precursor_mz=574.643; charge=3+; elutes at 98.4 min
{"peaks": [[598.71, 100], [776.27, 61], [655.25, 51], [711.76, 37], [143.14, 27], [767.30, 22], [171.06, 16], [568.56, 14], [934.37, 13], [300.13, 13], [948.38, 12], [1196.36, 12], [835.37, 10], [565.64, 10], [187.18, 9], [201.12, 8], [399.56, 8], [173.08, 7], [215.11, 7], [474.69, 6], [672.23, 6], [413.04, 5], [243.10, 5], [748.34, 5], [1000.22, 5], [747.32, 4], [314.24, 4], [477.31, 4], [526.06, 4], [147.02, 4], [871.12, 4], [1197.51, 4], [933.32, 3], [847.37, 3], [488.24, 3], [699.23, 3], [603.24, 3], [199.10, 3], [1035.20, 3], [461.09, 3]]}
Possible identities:
1) GLEILPVEHMDEVLK [high, 99%]
Calculated mass: 1720.9070 Da
Share of listed intensity explained: 76%
Backbone bonds with an ion: 9 of 14
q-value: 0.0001
Order not fixed by the main ion series: G1-L2, P6-V7, H9-M10, E12-L14
Matched peaks: 143.14 [a2]; 147.02 [y1]; 171.06 [b2]; 243.10 [y2-NH3]; 300.13 [b3]; 399.56 [y10+++]; 413.04 [b4]; 488.24 [y4]; 526.06 [b5]; 568.56 [prec-H2O+++]; 598.71 [y10++]; 603.24 [y5]; 655.25 [y11++]; 711.76 [y12++]; 767.30 [y13-H2O++]; 776.27 [y13++]; 871.12 [y7]; 1000.22 [y8]; 1196.36 [y10]; 1197.51 [y10 isotope]

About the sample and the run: The proteins had been digested by trypsin. The fragmentation method was HCD, and the measurements were made on Orbitrap Fusion Lumos. Fragment m/z values are accurate only to about 0.5.